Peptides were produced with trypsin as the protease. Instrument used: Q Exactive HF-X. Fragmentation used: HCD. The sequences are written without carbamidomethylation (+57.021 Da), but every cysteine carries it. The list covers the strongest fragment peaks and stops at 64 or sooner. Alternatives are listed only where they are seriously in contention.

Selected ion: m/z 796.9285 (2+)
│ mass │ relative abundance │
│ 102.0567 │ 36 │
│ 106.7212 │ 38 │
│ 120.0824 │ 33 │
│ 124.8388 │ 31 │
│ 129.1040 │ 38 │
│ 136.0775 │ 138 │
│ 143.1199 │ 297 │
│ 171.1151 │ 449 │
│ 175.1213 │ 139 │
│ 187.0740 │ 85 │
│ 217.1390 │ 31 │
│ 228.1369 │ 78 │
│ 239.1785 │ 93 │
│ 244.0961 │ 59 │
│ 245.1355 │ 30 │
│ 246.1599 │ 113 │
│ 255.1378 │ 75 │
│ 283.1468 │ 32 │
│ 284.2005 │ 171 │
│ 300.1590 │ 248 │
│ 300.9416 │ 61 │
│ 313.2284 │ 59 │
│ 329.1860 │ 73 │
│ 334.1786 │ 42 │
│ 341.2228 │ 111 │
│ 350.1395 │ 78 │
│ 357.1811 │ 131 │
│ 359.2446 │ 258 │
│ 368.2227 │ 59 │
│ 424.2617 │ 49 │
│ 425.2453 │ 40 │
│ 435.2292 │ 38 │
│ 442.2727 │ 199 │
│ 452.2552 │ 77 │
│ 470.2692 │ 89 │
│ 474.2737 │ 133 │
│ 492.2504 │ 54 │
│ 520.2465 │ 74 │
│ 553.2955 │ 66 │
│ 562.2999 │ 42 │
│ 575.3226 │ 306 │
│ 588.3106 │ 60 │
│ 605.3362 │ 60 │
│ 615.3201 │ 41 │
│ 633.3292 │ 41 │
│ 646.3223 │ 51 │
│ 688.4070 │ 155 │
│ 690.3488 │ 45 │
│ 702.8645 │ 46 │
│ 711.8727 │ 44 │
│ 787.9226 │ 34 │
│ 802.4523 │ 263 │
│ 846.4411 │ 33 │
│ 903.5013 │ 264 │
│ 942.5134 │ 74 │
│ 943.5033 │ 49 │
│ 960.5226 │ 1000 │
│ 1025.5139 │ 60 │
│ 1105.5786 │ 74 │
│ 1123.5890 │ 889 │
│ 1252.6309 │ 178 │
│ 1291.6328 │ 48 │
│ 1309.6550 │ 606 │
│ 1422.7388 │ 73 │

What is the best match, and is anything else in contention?
GLLGEYGTNLTDLAR
Assignment confidence: 99%

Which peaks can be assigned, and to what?
175.1213 (y1); 246.1599 (y2); 359.2446 (y3); 474.2737 (y4); 575.3226 (y5); 688.4070 (y6); 802.4523 (y7); 903.5013 (y8); 452.2552 (y8²⁺); 960.5226 (y9); 1123.5890 (y10); 562.2999 (y10²⁺); 1252.6309 (y11); 1309.6550 (y12); 1422.7388 (y13); 711.8727 (y13²⁺); 171.1151 (b2); 284.2005 (b3); 341.2228 (b4); 470.2692 (b5); 633.3292 (b6); 690.3488 (b7); 942.5134 (y9-H2O); 943.5033 (y9-NH3); 1105.5786 (y10-H2O); 553.2955 (y10-H2O²⁺); 646.3223 (y12-H2O²⁺); 702.8645 (y13-H2O²⁺); 615.3201 (b6-H2O); 143.1199 (a2); 313.2284 (a4); 442.2727 (a5); 605.3362 (a6); 787.9226 (prec-H2O²⁺); 187.0740 (int. GE); 228.1369 (int. NL); 300.1590 (int. LGE); 329.1860 (int. TNL); 350.1395 (int. GEY); 102.0567 (imm(E)); 136.0775 (imm(Y))

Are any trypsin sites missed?
No missed cleavages.